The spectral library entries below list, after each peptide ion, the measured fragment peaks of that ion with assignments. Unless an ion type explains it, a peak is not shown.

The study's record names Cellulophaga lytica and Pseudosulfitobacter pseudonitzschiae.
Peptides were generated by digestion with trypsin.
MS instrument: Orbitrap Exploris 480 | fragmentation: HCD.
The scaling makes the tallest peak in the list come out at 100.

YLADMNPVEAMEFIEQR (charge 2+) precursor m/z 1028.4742
104.053 4 M immonium
136.076 13 Y immonium
175.120 5 y1
246.091 4 internal-MN
249.160 23 a2
277.155 21 b2
303.176 12 y2
318.113 3 internal-ADM
326.171 4 internal-PVE
348.191 5 b3
361.119 3 internal-DMN
414.209 4 y3-18
432.155 5 internal-ADMN
432.222 12 y3
445.211 3 b4-18
463.219 18 b4
518.262 9 internal-FIEQ
566.267 3 a5
594.255 5 b5
674.834 6 y11^2
675.347 6 y5-17
691.274 6 b6-17
692.382 13 y5
708.299 8 b6
805.367 3 b7
821.418 13 y6
952.458 16 y7
1023.497 27 y8
1134.526 3 y9-18
1152.537 27 y9
1251.606 8 y10
1330.641 3 y11-18
1348.660 100 y11
1462.706 23 y12
1593.738 5 y13
1708.764 4 y14
1779.819 3 y15
Certainty: 0.90

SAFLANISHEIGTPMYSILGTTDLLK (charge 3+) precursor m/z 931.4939
120.081 33 F immonium
136.076 14 Y immonium
147.113 14 y1
159.077 9 b2
229.101 24 internal-PM
306.144 14 b3
392.164 13 internal-PMY
472.258 9 b5-18
479.194 14 internal-PMYS
671.352 11 b13^2
690.405 13 y6
717.391 11 b7
726.390 14 y13^2
747.427 100 y7
860.517 60 y8
1060.615 32 y10
1070.547 14 b10
1143.601 18 y21-17^2
1183.622 30 b11
1223.690 22 y11
1240.629 15 b12
1323.671 32 b25^2
1341.677 31 b13
Certainty: 0.99

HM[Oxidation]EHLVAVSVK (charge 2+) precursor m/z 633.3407
110.071 30 H immonium
129.102 85 y1-18
130.086 19 y1-17
147.113 55 y1
221.104 11 b2-64
246.181 6 y2
285.101 13 b2
333.215 16 y3
382.181 12 b6^2
417.700 22 b7^2
432.283 6 y4
467.233 9 b8^2
501.746 30 b9-18^2
503.317 10 y5
510.748 15 b9^2
564.808 17 y10^2
601.339 100 precursor-64^2
602.388 5 y6
624.814 16 precursor-17^2
664.282 6 b5
763.355 9 b6
834.401 12 b7
852.522 8 y8
869.461 8 b8-64
981.577 25 y9
1002.485 6 b9-18
1020.498 7 b9
1128.606 7 y10
Certainty: 0.99